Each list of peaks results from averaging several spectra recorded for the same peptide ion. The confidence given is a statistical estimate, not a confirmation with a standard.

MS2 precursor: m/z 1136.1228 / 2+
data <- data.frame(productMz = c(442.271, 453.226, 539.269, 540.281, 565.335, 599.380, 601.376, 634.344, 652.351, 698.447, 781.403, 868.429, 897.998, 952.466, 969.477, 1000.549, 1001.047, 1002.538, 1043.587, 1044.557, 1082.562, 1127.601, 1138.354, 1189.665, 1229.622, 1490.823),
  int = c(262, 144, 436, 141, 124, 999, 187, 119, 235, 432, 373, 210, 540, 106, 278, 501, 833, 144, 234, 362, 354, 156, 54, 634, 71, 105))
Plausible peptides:
1. SPSPGLLESTIFTGWVPTLLR - 0.98
Modified residues: none
Elemental formula: C106H167N25O30
Theoretical neutral mass: 2270.2311 Da
Matched intensity: 75%
Bonds covered: 10 of 20
Identified fragments:
ion	m/z
b6	539.27
b6 isotope	540.28
internal-PSPGLL	565.34
y5	599.38
b7-H2O	634.34
b7	652.35
y6	698.45
b8	781.40
b9	868.43
b10	969.48
y18++	1000.55
y18++ isotope	1001.05
b11	1082.56
prec-NH3++	1127.60
y10	1189.67
b12	1229.62
y13	1490.82

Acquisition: Sampled organism(s): Zea mays. Fragmented by CID.